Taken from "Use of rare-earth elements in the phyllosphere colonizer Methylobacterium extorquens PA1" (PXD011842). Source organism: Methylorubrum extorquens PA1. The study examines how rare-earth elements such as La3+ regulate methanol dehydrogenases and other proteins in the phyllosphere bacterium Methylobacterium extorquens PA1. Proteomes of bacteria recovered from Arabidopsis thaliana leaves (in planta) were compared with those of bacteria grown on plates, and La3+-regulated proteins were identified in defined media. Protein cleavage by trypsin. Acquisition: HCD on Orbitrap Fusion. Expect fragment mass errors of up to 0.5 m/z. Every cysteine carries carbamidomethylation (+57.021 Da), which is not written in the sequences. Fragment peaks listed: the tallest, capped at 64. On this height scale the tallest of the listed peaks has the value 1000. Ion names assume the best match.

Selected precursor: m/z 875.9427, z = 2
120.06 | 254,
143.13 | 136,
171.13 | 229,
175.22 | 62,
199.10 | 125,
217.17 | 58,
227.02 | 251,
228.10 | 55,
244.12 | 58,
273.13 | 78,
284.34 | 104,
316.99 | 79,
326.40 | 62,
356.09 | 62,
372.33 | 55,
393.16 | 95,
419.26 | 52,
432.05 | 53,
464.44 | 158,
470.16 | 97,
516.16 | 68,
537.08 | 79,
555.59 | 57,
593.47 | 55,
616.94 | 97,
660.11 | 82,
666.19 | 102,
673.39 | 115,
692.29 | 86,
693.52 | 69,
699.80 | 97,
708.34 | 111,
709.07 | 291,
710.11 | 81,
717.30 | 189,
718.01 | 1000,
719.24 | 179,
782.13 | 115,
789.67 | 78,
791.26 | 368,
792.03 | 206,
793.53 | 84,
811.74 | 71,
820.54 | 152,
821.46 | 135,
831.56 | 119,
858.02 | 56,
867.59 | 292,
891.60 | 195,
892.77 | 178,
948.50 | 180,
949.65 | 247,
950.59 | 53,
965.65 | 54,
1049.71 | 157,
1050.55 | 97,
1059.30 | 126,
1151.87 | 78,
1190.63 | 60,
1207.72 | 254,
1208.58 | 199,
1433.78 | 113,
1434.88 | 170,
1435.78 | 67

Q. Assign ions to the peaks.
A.
175.22 y1 +R
393.16 y3 +FA
464.44 y4 +A
692.29 y6 +ID
820.54 y7 +Q
891.60 y8 +A
948.50 y9 +G
1049.71 y10 +T
1207.72 y12 +GT
1433.78 y14 +PE
791.26 y15++ +F
171.13 b2 +AV
1190.63 y12-NH3
660.11 y13-H2O++
782.13 y15-H2O++
831.56 y16-H2O++
143.13 a2
120.06 immonium F
1050.55 y10 13C
1208.58 y12 13C

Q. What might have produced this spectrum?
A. AVFPEGTTGAQIDAFAR (secure)